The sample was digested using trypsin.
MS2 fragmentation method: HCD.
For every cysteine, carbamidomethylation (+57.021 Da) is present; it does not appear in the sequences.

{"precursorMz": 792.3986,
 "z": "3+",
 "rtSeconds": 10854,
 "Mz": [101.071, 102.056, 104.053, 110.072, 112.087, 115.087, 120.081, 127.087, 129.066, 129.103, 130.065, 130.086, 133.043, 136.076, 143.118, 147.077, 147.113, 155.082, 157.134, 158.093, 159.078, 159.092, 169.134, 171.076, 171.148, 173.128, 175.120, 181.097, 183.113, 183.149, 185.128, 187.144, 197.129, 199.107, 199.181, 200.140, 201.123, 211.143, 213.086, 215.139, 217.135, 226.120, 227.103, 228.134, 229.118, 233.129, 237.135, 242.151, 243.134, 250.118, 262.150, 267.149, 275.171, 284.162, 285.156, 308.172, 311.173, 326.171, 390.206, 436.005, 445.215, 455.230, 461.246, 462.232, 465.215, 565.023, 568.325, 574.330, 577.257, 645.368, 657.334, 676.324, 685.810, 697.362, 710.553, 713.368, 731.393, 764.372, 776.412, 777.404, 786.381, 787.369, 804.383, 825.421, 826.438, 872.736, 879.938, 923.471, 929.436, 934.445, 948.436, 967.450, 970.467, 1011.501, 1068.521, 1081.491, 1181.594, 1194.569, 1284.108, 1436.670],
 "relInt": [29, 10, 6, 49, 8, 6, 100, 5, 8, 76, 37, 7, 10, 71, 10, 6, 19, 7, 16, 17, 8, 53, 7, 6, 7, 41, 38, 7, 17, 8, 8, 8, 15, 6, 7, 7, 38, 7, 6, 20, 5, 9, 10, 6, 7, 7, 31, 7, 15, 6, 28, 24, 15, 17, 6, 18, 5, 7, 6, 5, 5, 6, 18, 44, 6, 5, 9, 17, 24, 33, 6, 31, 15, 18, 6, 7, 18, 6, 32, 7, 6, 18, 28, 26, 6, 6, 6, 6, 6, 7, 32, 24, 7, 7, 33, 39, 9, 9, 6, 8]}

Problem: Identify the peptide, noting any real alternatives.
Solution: VHAFLEQWGLINYQVDAESR
Probability correct: 0.99

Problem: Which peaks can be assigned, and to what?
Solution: [(175.120, "y1"), (262.150, "y2"), (462.232, "y4"), (577.257, "y5"), (676.324, "y6"), (804.383, "y7"), (967.450, "y8"), (1081.491, "y9"), (1194.569, "y10"), (237.135, "b2"), (308.172, "b3"), (568.325, "b5"), (697.362, "b6"), (825.421, "b7"), (1011.501, "b8"), (1068.521, "b9"), (1181.594, "b10"), (158.093, "y1-NH3"), (787.369, "y7-NH3"), (777.404, "b13-H2O 2+"), (786.381, "prec-H2O 3+"), (200.140, "int. IN-CO"), (215.139, "int. LE-CO"), (228.134, "int. IN"), (243.134, "int. LE"), (101.071, "imm Q"), (102.056, "imm E"), (110.072, "imm H"), (112.087, "imm R-NH3"), (120.081, "imm F"), (136.076, "imm Y"), (159.092, "imm W")]

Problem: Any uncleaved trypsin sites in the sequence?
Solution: No site was missed.